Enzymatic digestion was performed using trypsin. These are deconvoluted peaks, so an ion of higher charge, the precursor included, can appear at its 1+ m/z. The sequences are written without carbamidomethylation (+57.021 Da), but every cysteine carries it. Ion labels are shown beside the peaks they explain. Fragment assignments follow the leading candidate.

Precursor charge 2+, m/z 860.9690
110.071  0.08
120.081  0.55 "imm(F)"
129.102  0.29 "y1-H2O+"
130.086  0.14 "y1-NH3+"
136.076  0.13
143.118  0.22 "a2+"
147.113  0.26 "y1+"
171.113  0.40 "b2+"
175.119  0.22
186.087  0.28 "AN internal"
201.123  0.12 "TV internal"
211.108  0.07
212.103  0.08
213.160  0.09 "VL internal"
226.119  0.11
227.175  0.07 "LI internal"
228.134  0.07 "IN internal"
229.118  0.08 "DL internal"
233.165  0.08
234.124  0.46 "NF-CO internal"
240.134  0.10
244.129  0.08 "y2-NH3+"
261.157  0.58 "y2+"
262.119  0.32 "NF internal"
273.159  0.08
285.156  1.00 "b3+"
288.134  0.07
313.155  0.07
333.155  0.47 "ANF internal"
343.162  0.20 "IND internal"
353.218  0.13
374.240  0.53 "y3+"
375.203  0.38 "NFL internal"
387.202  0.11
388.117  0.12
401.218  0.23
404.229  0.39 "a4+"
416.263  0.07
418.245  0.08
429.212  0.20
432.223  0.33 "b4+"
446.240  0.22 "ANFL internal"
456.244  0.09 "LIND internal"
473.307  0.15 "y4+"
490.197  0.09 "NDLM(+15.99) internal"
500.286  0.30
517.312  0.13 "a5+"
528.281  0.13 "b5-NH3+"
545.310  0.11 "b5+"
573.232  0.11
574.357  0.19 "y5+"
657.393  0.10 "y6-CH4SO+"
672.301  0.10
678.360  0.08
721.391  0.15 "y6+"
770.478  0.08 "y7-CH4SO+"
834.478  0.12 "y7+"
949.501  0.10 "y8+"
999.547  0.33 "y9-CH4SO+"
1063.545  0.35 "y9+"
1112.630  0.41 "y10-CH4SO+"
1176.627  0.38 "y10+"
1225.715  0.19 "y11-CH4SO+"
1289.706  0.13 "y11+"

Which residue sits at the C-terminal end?
Lysine (K).

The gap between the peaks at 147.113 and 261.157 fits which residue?
The residue mass of asparagine (N) is 114.043, which matches the gap of 114.044.

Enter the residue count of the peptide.
Length: 15 residues.

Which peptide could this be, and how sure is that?
VANFLINDLM(+15.99)TVLNK, probability 0.99

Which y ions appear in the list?
y1, y2, y3, y4, y5, y6, y7, y8, y9, y10 and y11.